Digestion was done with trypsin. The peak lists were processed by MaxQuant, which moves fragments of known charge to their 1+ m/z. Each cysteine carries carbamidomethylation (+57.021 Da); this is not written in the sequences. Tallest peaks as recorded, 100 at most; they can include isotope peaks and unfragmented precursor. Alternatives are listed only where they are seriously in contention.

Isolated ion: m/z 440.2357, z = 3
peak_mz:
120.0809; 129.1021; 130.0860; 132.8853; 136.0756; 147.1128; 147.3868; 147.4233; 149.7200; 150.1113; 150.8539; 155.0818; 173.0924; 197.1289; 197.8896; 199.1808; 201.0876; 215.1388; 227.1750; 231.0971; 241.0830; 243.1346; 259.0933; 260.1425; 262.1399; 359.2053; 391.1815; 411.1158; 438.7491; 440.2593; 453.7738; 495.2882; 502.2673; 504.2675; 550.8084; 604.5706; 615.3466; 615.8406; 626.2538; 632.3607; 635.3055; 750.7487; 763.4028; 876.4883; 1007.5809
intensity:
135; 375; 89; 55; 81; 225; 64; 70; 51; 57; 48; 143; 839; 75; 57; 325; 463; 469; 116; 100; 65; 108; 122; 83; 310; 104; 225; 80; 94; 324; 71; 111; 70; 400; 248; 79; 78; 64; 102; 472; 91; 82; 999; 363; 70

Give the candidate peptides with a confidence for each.
AEELIMKLEDK
Posterior probability: 0.99

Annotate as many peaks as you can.
763.4028 [y6]; 173.0924 [a2]; 632.3607 [y5]; 215.1388 [internal EL-CO]; 201.0876 [b2]; 504.2675 [y4]; 129.1021 [y1-H2O]; 876.4883 [y7]; 199.1808 [internal LI-CO]; 262.1399 [y2]; 550.8084 [y9-H2O++]; 391.1815 [y3]; 147.1128 [y1]; 259.0933 [internal EE]; 227.1750 [internal LI]; 495.2882 [y8++]; 243.1346 [internal EL]; 231.0971 [internal EE-CO]; 130.0860 [y1-NH3]; 260.1425 [internal MK]; 502.2673 [internal MKLE]; 241.0830 [internal EE-H2O]